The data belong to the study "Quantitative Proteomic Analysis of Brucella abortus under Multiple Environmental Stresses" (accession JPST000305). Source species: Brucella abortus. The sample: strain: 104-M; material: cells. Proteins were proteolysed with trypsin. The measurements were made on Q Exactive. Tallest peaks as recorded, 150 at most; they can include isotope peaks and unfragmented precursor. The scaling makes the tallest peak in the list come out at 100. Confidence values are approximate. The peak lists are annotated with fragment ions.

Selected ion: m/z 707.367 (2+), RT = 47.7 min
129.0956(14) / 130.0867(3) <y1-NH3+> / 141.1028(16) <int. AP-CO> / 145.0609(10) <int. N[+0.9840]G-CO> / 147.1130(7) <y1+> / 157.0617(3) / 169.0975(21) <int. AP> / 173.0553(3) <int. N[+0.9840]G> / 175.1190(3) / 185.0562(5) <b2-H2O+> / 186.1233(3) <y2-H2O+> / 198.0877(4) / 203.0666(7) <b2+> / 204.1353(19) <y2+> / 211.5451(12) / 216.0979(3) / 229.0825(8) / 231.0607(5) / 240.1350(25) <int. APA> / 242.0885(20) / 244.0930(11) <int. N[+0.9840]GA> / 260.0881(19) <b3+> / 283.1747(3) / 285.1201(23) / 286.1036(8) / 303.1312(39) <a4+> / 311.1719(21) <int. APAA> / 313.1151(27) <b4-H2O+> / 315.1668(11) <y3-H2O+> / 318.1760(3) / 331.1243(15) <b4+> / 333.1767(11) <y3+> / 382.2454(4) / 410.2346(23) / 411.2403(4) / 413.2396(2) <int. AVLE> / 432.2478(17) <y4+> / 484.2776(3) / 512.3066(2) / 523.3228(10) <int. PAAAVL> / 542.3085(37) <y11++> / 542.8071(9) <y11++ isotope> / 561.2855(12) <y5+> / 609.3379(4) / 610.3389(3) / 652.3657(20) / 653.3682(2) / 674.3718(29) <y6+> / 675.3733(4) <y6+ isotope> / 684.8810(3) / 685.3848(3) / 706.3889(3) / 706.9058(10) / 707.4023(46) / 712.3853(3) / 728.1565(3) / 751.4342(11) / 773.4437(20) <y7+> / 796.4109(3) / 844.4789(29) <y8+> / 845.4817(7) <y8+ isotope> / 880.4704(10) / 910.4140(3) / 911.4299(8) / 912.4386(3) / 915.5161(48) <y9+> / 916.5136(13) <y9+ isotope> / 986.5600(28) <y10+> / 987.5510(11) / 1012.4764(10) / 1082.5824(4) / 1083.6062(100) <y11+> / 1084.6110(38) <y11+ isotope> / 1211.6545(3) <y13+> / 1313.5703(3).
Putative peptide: SN[+0.9840]GAPAAAVLEVEGK
Certainty: 98%
Backbone bonds with an ion: 13 of 14; Taxon: Brucella abortus; Neutral mass: 1412.719 Da